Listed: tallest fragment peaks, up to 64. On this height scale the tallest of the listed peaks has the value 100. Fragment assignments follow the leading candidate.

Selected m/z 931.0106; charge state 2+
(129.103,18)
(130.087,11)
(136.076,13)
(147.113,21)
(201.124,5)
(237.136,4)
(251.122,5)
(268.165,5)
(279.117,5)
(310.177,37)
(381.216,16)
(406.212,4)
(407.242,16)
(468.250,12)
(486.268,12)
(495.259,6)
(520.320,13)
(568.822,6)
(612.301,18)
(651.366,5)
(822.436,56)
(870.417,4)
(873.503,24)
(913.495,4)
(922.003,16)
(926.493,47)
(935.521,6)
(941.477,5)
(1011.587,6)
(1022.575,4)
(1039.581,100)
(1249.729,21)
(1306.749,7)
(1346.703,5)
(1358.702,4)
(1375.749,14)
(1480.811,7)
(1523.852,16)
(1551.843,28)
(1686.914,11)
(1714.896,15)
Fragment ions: {"y1+ +K": 147.11, "y2+ +Y": 310.18, "y3+ +A": 381.22, "y4+ +S": 468.25, "y6+ +GS": 612.30, "y8+ +PL": 822.44, "y9+ +I": 935.52, "y13+": 1375.75, "y16++ +ITR": 873.50, "b4+": 486.27, "b8+": 926.49, "b9+ +I": 1039.58, "b10++ +P": 568.82, "b11+ +L": 1249.73, "b12+ +G": 1306.75, "b14+ +SS": 1480.81, "b15+ +A": 1551.84, "b16+ +Y": 1714.90, "y1-H2O+": 129.10, "y1-NH3+": 130.09, "a2+": 201.12, "a9+": 1011.59, "a15+": 1523.85, "a16+": 1686.91, "precursor-H2O++": 922.00, "internal-PLG": 268.17, "Imm-Y": 136.08}
Assignment: DITRPTLEIPLGSSAYK
Reliability: 0.99
Theoretical neutral mass: 1859.9993 Da
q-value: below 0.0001
From protein: ABC transporter, periplasmic substrate-binding protein, hypothetical (BruAb1_0010, Q57G01)
Organism: Brucella abortus
Measured neutral mass: 1860.007 Da
Order taken from the database: I2-R4, P5-E8

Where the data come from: The sample was obtained from Brucella abortus. Sample details: strain: 104-M; material: cells. Protein cleavage by trypsin. Spectrometer: Q Exactive.